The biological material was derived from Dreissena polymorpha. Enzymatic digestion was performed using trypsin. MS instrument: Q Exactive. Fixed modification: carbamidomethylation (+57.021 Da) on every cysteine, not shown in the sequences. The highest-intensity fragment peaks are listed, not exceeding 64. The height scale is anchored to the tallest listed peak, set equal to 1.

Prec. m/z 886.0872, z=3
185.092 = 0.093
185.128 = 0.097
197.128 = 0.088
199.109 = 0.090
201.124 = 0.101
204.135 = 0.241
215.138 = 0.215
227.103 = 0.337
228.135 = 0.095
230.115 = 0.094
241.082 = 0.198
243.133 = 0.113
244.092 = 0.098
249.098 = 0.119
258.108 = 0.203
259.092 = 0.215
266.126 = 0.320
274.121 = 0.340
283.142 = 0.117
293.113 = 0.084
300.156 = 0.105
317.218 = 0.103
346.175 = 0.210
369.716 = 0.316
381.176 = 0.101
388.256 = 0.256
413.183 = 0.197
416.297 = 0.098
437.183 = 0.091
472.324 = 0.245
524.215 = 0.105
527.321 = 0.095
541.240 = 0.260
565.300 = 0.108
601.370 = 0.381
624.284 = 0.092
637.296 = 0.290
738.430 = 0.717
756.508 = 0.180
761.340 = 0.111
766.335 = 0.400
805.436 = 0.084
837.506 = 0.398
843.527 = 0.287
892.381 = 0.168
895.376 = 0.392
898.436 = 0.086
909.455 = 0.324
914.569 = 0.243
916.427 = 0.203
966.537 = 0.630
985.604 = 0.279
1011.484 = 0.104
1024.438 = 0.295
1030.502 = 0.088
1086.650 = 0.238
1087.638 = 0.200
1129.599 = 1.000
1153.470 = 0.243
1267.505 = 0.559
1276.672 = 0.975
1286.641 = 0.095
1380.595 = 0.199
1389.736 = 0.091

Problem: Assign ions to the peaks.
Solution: {"215.138": "EI-CO internal", "228.135": "NL internal", "230.115": "QE-CO internal", "241.082": "EE-H2O internal", "243.133": "EI internal", "244.092": "EN internal", "249.098": "b2-NH3+", "258.108": "QE internal", "259.092": "EE internal", "266.126": "b2+", "293.113": "YE internal", "369.716": "y6++", "472.324": "y4+", "524.215": "b4+", "565.300": "y9++", "601.370": "y5+", "637.296": "b5+", "738.430": "y6+", "766.335": "b6+", "837.506": "y7+", "895.376": "b7+", "966.537": "y8+", "1024.438": "b8+", "1129.599": "y9+", "1153.470": "b9+", "1267.505": "b10+", "1276.672": "y10+", "1380.595": "b11+", "1389.736": "y11+"}

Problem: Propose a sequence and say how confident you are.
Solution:
1) HQEEIEEEENLFYEVHEVVVR	confident